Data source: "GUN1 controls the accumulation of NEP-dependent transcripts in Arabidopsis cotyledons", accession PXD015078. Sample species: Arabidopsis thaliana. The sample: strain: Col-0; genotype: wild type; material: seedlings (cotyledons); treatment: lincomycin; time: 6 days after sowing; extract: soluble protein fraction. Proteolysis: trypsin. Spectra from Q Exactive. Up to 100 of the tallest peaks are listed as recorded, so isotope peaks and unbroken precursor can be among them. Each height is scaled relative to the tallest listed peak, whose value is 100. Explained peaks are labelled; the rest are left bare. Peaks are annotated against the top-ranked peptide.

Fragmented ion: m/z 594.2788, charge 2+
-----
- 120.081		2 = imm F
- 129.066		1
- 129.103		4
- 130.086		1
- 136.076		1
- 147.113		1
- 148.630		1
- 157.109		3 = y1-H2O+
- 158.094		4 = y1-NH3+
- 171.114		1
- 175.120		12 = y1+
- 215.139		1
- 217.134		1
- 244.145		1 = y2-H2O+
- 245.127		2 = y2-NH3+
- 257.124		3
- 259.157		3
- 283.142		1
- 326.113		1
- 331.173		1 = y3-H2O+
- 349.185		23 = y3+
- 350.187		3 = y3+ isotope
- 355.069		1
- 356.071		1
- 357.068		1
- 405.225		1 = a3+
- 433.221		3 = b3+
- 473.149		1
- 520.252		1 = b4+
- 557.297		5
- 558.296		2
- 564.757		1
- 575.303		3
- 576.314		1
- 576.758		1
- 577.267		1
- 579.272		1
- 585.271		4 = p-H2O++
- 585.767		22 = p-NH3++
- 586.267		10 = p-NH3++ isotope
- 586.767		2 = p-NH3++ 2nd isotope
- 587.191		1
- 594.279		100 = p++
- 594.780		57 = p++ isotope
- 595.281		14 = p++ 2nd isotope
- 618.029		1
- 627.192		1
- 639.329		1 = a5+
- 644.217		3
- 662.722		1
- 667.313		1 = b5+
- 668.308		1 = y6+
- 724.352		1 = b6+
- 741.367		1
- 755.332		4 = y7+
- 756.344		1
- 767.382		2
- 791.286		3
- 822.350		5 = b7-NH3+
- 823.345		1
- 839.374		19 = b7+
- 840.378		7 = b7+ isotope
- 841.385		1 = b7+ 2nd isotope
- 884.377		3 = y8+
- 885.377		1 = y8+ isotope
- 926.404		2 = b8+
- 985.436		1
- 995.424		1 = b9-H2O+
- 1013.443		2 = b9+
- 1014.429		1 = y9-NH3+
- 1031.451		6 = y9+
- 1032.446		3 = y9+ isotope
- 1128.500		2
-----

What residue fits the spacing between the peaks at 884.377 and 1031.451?
Gap: 147.074 | Match: phenylalanine (F) | Residue mass: 147.068

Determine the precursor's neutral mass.
First m/z − 1.00728, then × 2: 1186.543 Da.

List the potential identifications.
RFESFGDSSR
ID confidence: 0.99